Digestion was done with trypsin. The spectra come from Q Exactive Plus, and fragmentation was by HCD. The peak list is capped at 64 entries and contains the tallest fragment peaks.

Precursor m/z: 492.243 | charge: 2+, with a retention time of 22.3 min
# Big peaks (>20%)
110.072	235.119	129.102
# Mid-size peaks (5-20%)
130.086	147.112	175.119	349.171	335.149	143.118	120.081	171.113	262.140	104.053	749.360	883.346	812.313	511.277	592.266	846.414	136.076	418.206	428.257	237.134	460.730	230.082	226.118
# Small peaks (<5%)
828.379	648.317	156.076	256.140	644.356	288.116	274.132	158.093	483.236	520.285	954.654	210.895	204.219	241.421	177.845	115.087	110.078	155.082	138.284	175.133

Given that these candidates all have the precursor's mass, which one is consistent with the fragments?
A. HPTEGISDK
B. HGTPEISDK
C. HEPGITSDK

Candidate A.

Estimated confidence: 0.99
Peak identities: {"110.072": "imm. H", "235.119": "b2", "129.102": "y1-H2O", "130.086": "y1-NH3", "147.112": "y1", "349.171": "y3", "143.118": "int GI-CO", "171.113": "int GI", "262.140": "y2", "749.360": "y7", "846.414": "y8", "648.317": "y6", "288.116": "int TEG", "483.236": "p-H2O 2+"}